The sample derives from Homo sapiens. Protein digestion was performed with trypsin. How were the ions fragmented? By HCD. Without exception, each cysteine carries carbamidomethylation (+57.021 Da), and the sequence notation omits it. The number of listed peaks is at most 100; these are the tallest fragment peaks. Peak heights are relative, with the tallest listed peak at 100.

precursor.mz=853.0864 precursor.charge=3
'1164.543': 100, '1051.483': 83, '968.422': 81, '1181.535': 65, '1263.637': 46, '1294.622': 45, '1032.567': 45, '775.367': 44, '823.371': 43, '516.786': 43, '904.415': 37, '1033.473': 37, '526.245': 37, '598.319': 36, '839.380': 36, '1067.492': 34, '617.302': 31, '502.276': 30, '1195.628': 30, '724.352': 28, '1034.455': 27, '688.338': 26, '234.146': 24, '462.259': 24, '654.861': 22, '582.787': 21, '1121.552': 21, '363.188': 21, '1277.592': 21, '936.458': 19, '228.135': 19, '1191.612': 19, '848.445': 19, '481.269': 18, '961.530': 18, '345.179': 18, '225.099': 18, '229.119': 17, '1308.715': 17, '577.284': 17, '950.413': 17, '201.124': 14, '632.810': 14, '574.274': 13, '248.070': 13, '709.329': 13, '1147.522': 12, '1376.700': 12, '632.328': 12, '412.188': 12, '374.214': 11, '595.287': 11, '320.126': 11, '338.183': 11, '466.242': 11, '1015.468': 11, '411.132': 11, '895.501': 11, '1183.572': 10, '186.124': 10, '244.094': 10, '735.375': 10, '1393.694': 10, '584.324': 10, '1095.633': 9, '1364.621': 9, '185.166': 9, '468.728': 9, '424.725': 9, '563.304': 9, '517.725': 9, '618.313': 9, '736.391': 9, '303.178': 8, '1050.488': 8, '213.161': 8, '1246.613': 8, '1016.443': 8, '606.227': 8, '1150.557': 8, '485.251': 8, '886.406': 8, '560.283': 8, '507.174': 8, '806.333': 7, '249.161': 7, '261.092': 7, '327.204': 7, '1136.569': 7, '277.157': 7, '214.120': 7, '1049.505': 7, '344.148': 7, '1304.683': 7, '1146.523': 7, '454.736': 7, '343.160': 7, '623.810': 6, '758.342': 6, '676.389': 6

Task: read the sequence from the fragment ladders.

For the precursor at m/z 853.0864 in charge state 3+, the neutral mass is 2556.237 Da.

Here is the y series, read from the C-terminus and starting from water plus a proton (19.018):
y2 234.146: +215.128 = a gap consistent with K + S
y3 363.188: +129.042 = E
y4 462.259: +99.071 = V
y5 577.284: +115.025 = D
y6 724.352: +147.068 = F
y7 839.380: +115.028 = D
y8 968.422: +129.042 = E
y9 1067.492: +99.070 = V
y10 1181.535: +114.043 = N
y11 1294.622: +113.087 = L/I
y12 1393.694: +99.072 = V
Intact peptide (MH+) less the final y ion: 1163.55 = unidentified residues

Take a proton (1.007) as the start and read the b series from the N-terminus:
b2 225.099: +224.092 = a gap consistent with H + S
b3 338.183: +113.084 = L/I
b(n) 466.242: +128.059 = a gap consistent with Q, or A + G
b(n) 595.287: +129.045 = E
b(n) 709.329: +114.042 = N
b(n) 823.371: +114.042 = N
b(n) 936.458: +113.087 = L/I
b(n) 1051.483: +115.025 = D
b(n) 1263.637: +212.154 = a gap consistent with L/I + V

b 1051.483 plus y 1393.694 differs from the neutral mass plus two protons by 113.07 = L/I

These singly charged ions give only part of the sequence: <224.092>L<128.059>ENNLDLVLNVEDFDVE<215.128>. Leu and Ile weigh the same, so both are written L.

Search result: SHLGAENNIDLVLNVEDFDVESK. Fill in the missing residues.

Gap 224.092 -> SH (224.091)
Gap 128.059 -> GA (128.059)
Gap 215.128 -> SK (215.127)
Calculated mass 2556.234 Da; observed 2556.237 Da.

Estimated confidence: 99%
Peak identities: 185.166 [int(LV-CO)]; 186.124 [int(NV-CO)]; 201.124 [int(ID-CO)]; 213.161 [int(LV)]; 214.120 [int(NV)]; 225.099 [b2]; 228.135 [int(NI)]; 229.119 [int(ID)]; 234.146 [y2]; 244.094 [int(EN)]; 327.204 [int(VLN)]; 338.183 [b3]; 343.160 [int(NID)]; 344.148 [int(VED)]; 345.179 [y3-H2O]; 363.188 [y3]; 412.188 [b8(2+)]; 462.259 [y4]; 466.242 [b5]; 468.728 [b9(2+)]; 507.174 [int(EDFD)]; 526.245 [b10(2+)]; 574.274 [b11-NH3(2+)]; 577.284 [y5]; 582.787 [b11(2+)]; 595.287 [b6]; 623.810 [b12-NH3(2+)]; 632.328 [b12(2+)]; 688.338 [y12-H2O(2+)]; 709.329 [b7]; 724.352 [y6]; 823.371 [b8]; 839.380 [y7]; 936.458 [b9]; 950.413 [y8-H2O]; 968.422 [y8]; 1033.473 [b10-H2O]; 1034.455 [b10-NH3]; 1051.483 [b10]; 1067.492 [y9]; 1181.535 [y10]; 1246.613 [b12-NH3]; 1263.637 [b12]; 1277.592 [y11-NH3]; 1294.622 [y11]; 1393.694 [y12]
Another precursor seems to contribute: AFIHHELLAYLYSSADQSSLMEESADQAQR [z=4] - 303.178 [y2]; 374.214 [y3]; 502.276 [y4]; 617.302 [y5]; 775.367 [y7]; 848.445 [b7]; 904.415 [y8]; 961.530 [b8]; 1032.567 [b9]; 1195.628 [b10]; 1308.715 [b11]; 1364.621 [y12]